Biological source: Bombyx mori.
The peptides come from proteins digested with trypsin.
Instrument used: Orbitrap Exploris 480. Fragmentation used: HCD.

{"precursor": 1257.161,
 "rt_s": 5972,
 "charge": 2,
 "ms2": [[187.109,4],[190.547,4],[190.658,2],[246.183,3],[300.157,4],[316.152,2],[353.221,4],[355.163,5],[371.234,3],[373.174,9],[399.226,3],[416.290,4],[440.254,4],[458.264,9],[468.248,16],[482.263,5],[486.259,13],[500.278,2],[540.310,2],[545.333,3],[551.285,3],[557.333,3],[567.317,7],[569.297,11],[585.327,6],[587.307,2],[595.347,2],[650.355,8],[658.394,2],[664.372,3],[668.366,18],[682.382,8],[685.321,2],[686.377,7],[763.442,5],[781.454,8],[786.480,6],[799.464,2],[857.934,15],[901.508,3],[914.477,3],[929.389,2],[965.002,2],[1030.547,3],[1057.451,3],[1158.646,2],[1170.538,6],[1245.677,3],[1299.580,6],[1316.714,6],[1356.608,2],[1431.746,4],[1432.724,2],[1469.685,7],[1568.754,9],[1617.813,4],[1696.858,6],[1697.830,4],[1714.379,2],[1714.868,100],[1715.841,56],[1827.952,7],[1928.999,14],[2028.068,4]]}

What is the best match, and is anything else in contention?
{"SVEGLVTIPGEDASKEDQIEGLVK": "high"}

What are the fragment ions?
1714.87 = y(16) | 668.37 = b(7)-H2O | 468.25 = b(5)-H2O | 857.93 = y(16)^2+ | 1929.00 = y(18) | 486.26 = b(5) | 458.26 = a(5) | 373.17 = b(4) | 650.36 = y(12)-NH3^2+ | 781.45 = b(8)-H2O | 686.38 = b(7) | 1827.95 = y(17) | 567.32 = b(6)-H2O | 1316.71 = y(12) | 585.33 = b(6) | 1696.86 = y(16)-H2O | 786.48 = y(7) | 355.16 = b(4)-H2O | 187.11 = b(2) | 2028.07 = y(19) | 1617.81 = y(15) | 300.16 = int(EGL) | 416.29 = y(4) | 1431.75 = y(13) | 1697.83 = y(16)-NH3 | 399.23 = int(VEGL) | 371.23 = int(GLVT) | 1030.55 = y(9) | 246.18 = y(2) | 901.51 = y(8) | 914.48 = y(17)^2+ | 557.33 = a(6) | 545.33 = y(5) | 1245.68 = y(11) | 965.00 = y(18)^2+ | 1158.65 = y(10) | 799.46 = b(8) | 316.15 = b(3)